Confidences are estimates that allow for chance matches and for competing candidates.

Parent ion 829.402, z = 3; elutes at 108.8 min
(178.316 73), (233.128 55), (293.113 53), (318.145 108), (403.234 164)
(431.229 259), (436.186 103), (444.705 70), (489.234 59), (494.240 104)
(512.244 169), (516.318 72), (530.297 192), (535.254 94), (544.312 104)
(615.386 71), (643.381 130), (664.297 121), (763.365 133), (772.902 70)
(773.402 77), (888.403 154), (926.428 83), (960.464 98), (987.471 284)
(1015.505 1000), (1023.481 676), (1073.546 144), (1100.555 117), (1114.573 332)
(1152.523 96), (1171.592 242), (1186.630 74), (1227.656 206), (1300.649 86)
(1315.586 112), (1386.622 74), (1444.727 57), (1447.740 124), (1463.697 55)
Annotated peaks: {"436.19": "y3 +C[+57.0215]EK", "535.25": "y4 +V", "664.30": "y5 +E", "763.37": "y6 +V", "926.43": "y7 +Y", "1023.48": "y8 +P", "512.24": "y8++", "1152.52": "y9 +E", "1315.59": "y10 +Y", "1386.62": "y11 +A", "888.40": "b7", "444.71": "b7++", "987.47": "b8 +V", "494.24": "b8++", "1100.56": "b9 +L", "1171.59": "b10 +A", "1463.70": "b12 +YE", "293.11": "internal YE", "489.23": "internal EPYV"}
Suggested sequence: LTHTC[+57.0215]FQVLAYEPYVEVC[+57.0215]EK
Certainty: very likely, 90%
Alternatives: none found
Mods: carbamidomethylation on C5 and carbamidomethylation on C18; Monoisotopic mass: 2485.1658 Da; Intensity explained: 44%; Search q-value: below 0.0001; Precursor neutral mass: 2485.184 Da; Order not fixed by the main ion series: L1-Q7, C18-K20
Further peaks fit a co-eluting peptide: LPGYIVPLEVSEEGR (2+, m/z 829.44): b4 431.23, b5 544.31, b6 643.38, y9 1015.51, y10 1114.57, y11 1227.66, y13 1447.74

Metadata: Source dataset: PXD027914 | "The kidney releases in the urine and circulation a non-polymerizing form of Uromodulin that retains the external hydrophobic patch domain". Sample details: organism: Homo sapiens; method: Orbitrap Fusion Lumos, trypsin digest, EThcD. The digest was prepared with trypsin. MS/MS fragmentation: HCD.